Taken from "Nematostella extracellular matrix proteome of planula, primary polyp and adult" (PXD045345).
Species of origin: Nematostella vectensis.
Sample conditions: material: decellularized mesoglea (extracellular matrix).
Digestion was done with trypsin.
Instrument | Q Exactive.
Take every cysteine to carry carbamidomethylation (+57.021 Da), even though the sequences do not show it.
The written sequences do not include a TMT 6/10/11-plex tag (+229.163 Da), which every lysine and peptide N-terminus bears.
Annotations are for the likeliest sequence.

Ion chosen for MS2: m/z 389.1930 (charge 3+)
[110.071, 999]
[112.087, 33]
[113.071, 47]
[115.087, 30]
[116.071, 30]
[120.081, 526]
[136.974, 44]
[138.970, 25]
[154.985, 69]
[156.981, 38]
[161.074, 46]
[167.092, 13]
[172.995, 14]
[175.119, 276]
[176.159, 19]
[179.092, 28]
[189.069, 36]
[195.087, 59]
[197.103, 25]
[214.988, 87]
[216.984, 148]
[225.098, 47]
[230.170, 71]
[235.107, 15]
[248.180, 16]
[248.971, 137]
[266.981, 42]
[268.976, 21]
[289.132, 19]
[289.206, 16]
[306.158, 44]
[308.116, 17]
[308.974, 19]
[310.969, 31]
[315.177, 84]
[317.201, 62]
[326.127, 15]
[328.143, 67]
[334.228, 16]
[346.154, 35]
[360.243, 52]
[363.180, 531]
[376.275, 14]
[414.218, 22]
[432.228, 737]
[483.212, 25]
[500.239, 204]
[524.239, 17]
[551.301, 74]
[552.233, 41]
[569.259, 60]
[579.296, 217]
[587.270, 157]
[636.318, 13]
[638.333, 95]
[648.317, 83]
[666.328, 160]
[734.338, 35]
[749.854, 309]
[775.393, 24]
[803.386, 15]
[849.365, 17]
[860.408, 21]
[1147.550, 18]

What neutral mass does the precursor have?
Mass (neutral) 1164.557 Da, computed as (m/z − 1.00728) × 3.

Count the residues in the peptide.
Peptide length = 8 residues.

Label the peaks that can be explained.
y1 (175.119); y2 (306.158); y3 (363.180); y4 (500.239); y5 (587.270); y6 (734.338); y7 (849.365); b1 (317.201); b2 (432.228); b3 (579.296); b4 (666.328); b5 (803.386); b6 (860.408); y2-NH3 (289.132); y3-NH3 (346.154); y4-NH3 (483.212); y5-H2O (569.259); b2-H2O (414.218); b4-H2O (648.317); a1 (289.206); a3 (551.301); a4 (638.333); a5 (775.393); int. GM-CO (161.074); int. HG-CO (167.092); int. GM (189.069); int. HG (195.087); int. SH-CO (197.103); int. SH (225.098); int. FS (235.107); int. HGM (326.127); imm. H (110.071); imm. R-NH3 (112.087); imm. F (120.081); tag ion (230.170)

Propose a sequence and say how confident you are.
SDFSHGMR
ID confidence: 99%

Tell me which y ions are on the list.
y1, y2, y3, y4, y5, y6 and y7.

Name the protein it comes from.
Peptide-methionine (R)-S-oxide reductase (NEMVEDRAFT_v1g90236, A7RQQ7), residues 78 to 85.

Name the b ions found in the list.
b1, b2, b3, b4, b5 and b6.

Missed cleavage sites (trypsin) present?
Missed sites: 0.